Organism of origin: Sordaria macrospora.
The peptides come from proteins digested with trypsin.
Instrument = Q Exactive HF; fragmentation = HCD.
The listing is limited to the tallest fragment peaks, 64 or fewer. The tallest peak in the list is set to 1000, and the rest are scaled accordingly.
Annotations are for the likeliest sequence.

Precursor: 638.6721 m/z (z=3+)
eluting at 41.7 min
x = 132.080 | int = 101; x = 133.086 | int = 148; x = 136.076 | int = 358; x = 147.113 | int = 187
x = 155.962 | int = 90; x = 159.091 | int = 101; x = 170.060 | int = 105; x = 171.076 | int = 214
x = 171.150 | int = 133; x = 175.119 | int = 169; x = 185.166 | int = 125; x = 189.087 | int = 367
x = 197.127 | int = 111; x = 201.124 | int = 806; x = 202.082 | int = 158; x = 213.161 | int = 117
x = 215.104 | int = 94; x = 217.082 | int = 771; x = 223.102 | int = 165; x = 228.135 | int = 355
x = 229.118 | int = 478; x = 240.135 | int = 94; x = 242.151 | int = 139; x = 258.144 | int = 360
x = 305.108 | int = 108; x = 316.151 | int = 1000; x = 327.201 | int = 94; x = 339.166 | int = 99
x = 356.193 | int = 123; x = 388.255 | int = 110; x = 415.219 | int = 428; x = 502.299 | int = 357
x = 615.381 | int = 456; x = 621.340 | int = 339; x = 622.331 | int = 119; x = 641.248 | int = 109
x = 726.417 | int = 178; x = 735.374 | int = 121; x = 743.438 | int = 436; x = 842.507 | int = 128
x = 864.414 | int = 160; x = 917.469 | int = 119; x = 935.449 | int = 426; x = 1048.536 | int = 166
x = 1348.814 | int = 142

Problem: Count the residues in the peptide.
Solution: 17 amino acid residues.

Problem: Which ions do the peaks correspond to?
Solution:
y1	147.113
y3	388.255
y4	502.299
y5	615.381
y6	743.438
y7	842.507
b2	217.082
b3	316.151
b4	415.219
y2-NH3	258.144
y6-NH3	726.417
a2	189.087
int VI-CO	185.166
int NS	202.082
int VI	213.161
int DV	215.104
int IN	228.135
int QI	242.151
int VIN	327.201
int QIN	356.193

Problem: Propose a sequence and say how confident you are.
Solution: TDVVINSNNDVQINLQK (prob. 0.99)

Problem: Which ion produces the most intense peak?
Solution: The ion b3 accounts for m/z 316.151: the first 3 residues (TDV), charge 1+.

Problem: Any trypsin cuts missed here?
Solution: No site was missed.